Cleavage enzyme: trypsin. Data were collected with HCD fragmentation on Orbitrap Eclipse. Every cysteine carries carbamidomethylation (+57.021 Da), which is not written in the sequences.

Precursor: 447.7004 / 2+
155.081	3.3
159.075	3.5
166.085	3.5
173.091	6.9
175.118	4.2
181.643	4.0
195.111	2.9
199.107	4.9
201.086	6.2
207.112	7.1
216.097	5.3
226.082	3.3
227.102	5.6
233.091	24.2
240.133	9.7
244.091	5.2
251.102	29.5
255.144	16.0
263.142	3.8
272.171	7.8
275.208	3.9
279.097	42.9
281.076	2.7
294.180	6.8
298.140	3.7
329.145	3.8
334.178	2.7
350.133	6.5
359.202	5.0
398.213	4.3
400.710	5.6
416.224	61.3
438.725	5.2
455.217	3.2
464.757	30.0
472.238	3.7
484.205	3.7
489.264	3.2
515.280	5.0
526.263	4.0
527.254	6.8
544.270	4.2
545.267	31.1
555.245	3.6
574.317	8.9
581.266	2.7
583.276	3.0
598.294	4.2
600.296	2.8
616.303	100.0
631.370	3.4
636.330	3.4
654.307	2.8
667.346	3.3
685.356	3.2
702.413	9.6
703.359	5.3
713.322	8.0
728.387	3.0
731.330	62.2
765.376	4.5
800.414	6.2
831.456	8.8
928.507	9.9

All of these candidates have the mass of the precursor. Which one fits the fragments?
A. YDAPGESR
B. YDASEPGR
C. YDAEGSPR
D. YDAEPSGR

Answer: C

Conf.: 0.99
Peak assignments: 616.303 y6, 731.330 y7, 416.224 y4, 279.097 b2, 545.267 y5, 251.102 a2, 255.144 y2-NH3, 713.322 y7-H2O, 272.171 y2, 173.091 internal AE-CO, 527.254 y5-H2O, 350.133 b3, 201.086 internal AE, 359.202 y3, 398.213 y4-H2O, 598.294 y6-H2O, 175.118 y1